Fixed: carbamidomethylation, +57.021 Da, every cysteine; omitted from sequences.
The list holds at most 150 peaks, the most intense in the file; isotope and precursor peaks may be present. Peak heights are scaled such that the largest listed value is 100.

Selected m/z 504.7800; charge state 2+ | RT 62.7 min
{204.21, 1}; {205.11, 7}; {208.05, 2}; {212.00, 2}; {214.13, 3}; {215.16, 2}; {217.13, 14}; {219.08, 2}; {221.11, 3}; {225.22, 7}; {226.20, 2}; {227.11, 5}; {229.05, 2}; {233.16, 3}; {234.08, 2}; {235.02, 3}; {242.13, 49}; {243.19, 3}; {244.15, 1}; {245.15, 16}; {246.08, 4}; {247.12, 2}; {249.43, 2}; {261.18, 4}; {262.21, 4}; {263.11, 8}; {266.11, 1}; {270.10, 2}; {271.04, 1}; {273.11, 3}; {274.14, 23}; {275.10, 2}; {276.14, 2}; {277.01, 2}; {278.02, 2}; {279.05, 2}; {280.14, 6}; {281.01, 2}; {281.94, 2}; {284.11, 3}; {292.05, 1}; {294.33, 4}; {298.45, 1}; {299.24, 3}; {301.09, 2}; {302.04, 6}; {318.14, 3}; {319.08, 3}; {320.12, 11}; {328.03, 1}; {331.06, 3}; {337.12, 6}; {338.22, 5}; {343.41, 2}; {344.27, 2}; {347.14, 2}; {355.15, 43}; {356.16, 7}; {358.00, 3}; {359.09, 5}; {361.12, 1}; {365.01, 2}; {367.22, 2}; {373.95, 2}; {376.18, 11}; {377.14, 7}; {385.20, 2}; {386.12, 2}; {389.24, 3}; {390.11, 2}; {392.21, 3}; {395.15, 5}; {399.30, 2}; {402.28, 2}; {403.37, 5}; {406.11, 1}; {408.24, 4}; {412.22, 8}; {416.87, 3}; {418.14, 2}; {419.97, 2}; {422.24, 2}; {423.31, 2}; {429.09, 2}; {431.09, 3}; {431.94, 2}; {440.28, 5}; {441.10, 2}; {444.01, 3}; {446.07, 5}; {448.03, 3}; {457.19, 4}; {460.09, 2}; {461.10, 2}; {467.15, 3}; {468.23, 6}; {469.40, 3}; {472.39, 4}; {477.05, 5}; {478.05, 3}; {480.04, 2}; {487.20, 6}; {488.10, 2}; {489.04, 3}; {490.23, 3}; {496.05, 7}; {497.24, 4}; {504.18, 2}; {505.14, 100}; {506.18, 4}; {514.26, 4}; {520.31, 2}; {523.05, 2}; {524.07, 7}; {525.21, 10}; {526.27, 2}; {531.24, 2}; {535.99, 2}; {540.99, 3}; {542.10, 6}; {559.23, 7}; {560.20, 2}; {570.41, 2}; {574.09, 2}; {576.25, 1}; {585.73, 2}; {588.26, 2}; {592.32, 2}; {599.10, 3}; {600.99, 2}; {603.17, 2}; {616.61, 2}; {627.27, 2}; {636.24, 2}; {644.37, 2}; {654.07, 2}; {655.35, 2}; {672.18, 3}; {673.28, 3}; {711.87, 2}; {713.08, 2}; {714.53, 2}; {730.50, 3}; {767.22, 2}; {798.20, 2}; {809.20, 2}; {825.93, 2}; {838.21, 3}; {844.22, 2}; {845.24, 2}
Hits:
1. IQLIGFGNF [98%]
Modifications: none
Molecular formula: C49H73N11O12
Error: +1.4 ppm
Explained intensity: 21%
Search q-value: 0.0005
Taxon: Bacillus subtilis
Precursor neutral mass: 1007.545 Da
Specificity: one end was not made by the enzyme
Order not shown by the fragments: I1-Q2, N8-F9
Fragment ions:
m/z 214.13: a2
m/z 242.13: b2
m/z 280.14: y2
m/z 320.12: y3-NH3
m/z 337.12: y3
m/z 355.15: b3
m/z 356.16: b3+i
m/z 440.28: a4
m/z 468.23: b4
m/z 525.21: b5
m/z 526.27: b5+i
m/z 655.35: b6-NH3

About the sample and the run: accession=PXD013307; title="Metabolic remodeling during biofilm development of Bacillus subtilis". Organism of origin: Bacillus subtilis subsp. subtilis NCIB 3610 = ATCC 6051 = DSM 10. Experimental condition: strain: NCIB 3610; material: pellicle biofilm cells; time: 32 h. Digestion of the proteins employed trypsin. The experiment used HCD for fragmentation. Fragment tolerance: 0.5 m/z.